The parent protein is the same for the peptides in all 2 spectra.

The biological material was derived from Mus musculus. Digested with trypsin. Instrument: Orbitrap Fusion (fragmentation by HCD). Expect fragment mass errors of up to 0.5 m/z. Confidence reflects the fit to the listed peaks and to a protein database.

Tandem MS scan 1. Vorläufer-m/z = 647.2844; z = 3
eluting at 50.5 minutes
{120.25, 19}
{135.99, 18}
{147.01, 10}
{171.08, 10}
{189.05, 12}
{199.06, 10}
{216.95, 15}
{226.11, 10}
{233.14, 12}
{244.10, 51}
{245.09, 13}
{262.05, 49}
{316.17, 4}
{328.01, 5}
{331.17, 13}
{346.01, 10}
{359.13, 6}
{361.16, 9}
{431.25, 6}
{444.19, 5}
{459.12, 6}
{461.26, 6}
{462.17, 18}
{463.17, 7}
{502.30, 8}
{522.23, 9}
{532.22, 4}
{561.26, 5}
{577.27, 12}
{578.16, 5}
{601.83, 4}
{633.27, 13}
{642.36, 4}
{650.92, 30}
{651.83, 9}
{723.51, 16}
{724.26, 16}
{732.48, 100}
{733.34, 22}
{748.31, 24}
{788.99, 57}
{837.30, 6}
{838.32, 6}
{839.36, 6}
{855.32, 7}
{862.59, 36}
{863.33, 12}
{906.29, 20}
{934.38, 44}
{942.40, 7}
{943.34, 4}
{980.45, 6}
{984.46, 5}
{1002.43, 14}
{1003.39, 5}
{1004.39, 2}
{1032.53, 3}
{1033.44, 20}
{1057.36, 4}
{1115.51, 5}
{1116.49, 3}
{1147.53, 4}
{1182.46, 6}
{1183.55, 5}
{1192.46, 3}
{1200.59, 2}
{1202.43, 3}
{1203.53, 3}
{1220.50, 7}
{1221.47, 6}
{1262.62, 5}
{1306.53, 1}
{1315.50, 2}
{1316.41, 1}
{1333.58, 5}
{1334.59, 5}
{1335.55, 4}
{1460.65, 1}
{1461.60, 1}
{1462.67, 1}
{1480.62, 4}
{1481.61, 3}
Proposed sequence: ESFLYRSDSDYDMSPK [high, 99%]
Fragment annotation: y1 +K 147.01 | y2 +P 244.10 | y3 +S 331.17 | y4 +M 462.17 | y5 +D 577.27 | y7 +DY 855.32 | y8 +S 942.40 | y9 +D 1057.36 | y11++ +RS 650.92 | y12++ +Y 732.48 | y13++ +L 788.99 | y14++ +F 862.59 | y15++ +S 906.29 | b2 +ES 216.95 | b10 1200.59 | y2-H2O 226.11 | y4-H2O 444.19 | y7-H2O 837.30 | b2-H2O 199.06 | b3-H2O 346.01 | b4-H2O 459.12 | b8-H2O 980.45 | b10-H2O 1182.46 | a2 189.05 | Y immonium 135.99 | y4 isotope 463.17 | y5 isotope 578.16 | y8 isotope 943.34 | b10-H2O isotope 1183.55

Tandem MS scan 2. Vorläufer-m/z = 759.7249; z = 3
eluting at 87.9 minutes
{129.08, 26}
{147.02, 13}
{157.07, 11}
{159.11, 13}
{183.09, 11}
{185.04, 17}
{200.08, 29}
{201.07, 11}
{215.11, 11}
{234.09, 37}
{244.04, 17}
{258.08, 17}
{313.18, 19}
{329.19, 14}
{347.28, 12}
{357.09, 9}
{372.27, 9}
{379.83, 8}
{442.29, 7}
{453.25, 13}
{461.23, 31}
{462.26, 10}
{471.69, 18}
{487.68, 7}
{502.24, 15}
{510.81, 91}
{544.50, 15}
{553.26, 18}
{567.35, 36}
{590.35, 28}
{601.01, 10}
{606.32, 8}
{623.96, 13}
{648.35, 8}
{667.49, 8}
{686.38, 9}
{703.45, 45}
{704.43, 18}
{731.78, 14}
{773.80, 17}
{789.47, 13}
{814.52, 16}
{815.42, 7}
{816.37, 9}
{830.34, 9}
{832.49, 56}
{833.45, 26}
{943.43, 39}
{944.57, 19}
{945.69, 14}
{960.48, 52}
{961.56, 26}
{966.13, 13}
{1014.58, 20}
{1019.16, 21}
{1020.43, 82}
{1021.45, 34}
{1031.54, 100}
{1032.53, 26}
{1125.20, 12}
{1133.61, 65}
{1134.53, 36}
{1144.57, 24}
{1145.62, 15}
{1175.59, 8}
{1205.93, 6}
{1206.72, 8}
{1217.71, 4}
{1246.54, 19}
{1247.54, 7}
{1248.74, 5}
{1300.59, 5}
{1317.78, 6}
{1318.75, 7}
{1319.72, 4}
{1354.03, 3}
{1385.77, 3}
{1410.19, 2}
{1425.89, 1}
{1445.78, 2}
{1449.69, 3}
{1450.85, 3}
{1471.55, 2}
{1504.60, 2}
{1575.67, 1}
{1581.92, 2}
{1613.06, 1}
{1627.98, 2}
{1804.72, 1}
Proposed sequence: FGVKTDQEDLLAQELENLSK [high, 99%]
Fragment annotation: y1 +K 147.02 | y2 +S 234.09 | y3 +L 347.28 | y4 +N 461.23 | y5 +E 590.35 | y6 +L 703.45 | y7 +E 832.49 | y8 +Q 960.48 | y9 +A 1031.54 | y10 +L 1144.57 | b6 648.35 | b8++ +QE 453.25 | b9 +D 1020.43 | b9++ 510.81 | b10 +L 1133.61 | b10++ 567.35 | b11 +L 1246.54 | b11++ 623.96 | b12 +A 1317.78 | b13 +Q 1445.78 | b17++ 966.13 | y1-H2O 129.08 | y3-H2O 329.19 | y6-NH3 686.38 | y8-NH3 943.43 | b12-NH3 1300.59 | y4 isotope 462.26 | y6 isotope 704.43 | y7 isotope 833.45 | y8-NH3 isotope 944.57 | y8 isotope 961.56 | b9 isotope 1021.45 | y9 isotope 1032.53 | b10 isotope 1134.53 | y10 isotope 1145.62 | b11 isotope 1247.54

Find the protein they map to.
3',5'-cyclic-AMP phosphodiesterase 4A (Pde4a, O89084).

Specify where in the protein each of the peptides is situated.
ESFLYRSDSDYDMSPK (139-154), FGVKTDQEDLLAQELENLSK (341-360).

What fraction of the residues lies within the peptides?
36 of 844 residues (4%).